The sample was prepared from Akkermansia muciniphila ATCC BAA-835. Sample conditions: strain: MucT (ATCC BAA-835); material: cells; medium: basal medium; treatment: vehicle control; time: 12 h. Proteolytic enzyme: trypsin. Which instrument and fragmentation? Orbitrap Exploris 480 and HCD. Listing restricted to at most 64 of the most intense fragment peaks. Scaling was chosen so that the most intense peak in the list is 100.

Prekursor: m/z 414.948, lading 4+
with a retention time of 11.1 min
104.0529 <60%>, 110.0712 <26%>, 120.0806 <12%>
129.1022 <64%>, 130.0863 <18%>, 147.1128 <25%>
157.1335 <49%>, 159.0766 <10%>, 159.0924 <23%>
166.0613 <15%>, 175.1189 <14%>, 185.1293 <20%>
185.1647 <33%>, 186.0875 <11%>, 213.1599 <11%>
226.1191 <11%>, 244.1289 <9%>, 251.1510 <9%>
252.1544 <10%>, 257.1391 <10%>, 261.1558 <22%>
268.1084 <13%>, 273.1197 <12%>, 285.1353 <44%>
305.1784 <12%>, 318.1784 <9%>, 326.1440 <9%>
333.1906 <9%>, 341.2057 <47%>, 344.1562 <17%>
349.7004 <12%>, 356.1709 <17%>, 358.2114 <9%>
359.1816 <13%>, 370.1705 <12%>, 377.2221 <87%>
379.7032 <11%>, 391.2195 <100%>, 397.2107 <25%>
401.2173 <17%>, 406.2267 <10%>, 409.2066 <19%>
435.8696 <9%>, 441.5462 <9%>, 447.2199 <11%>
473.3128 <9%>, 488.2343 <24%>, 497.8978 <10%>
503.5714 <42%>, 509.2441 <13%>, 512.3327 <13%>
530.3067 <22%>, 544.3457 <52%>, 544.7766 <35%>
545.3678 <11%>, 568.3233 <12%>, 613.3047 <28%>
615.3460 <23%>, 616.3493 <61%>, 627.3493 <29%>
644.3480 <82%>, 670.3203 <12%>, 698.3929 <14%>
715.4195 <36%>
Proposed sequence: MWNHLDRQGGGSGGGK
Estimated probability: 99%
PTMs: none | Formula: C68H105N25O22S | Calculated monoisotopic mass: 1655.7587 Da | Explained intensity: 27% | Backbone bonds with an ion: 8 of 15 | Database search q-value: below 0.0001 | Protein match: GTPase HflX (hflX, B2UPE7) | Location: 145-160 | Measured neutral mass: 1655.763 Da
Peak annotations:
104.0529 <60%> "M immonium", 110.0712 <26%> "H immonium", 120.0806 <12%> "unassigned"
129.1022 <64%> "y1-H2O", 130.0863 <18%> "y1-NH3", 147.1128 <25%> "y1"
157.1335 <49%> "unassigned", 159.0766 <10%> "unassigned", 159.0924 <23%> "W immonium"
166.0613 <15%> "unassigned", 175.1189 <14%> "unassigned", 185.1293 <20%> "unassigned"
185.1647 <33%> "unassigned", 186.0875 <11%> "unassigned", 213.1599 <11%> "unassigned"
226.1191 <11%> "unassigned", 244.1289 <9%> "y3-NH3", 251.1510 <9%> "unassigned"
252.1544 <10%> "unassigned", 257.1391 <10%> "unassigned", 261.1558 <22%> "y3"
268.1084 <13%> "unassigned", 273.1197 <12%> "unassigned", 285.1353 <44%> "unassigned"
305.1784 <12%> "unassigned", 318.1784 <9%> "y4", 326.1440 <9%> "unassigned"
333.1906 <9%> "unassigned", 341.2057 <47%> "unassigned", 344.1562 <17%> "y9-NH3 2+"
349.7004 <12%> "unassigned", 356.1709 <17%> "unassigned", 358.2114 <9%> "unassigned"
359.1816 <13%> "unassigned", 370.1705 <12%> "unassigned", 377.2221 <87%> "unassigned"
379.7032 <11%> "unassigned", 391.2195 <100%> "unassigned", 397.2107 <25%> "unassigned"
401.2173 <17%> "unassigned", 406.2267 <10%> "unassigned", 409.2066 <19%> "y13 3+"
435.8696 <9%> "unassigned", 441.5462 <9%> "unassigned", 447.2199 <11%> "y14 3+"
473.3128 <9%> "unassigned", 488.2343 <24%> "y11 2+", 497.8978 <10%> "unassigned"
503.5714 <42%> "unassigned", 509.2441 <13%> "y15 3+", 512.3327 <13%> "unassigned"
530.3067 <22%> "unassigned", 544.3457 <52%> "unassigned", 544.7766 <35%> "y12 2+"
545.3678 <11%> "unassigned", 568.3233 <12%> "unassigned", 613.3047 <28%> "y13 2+"
615.3460 <23%> "unassigned", 616.3493 <61%> "unassigned", 627.3493 <29%> "unassigned"
644.3480 <82%> "unassigned", 670.3203 <12%> "y14 2+", 698.3929 <14%> "unassigned"
715.4195 <36%> "unassigned"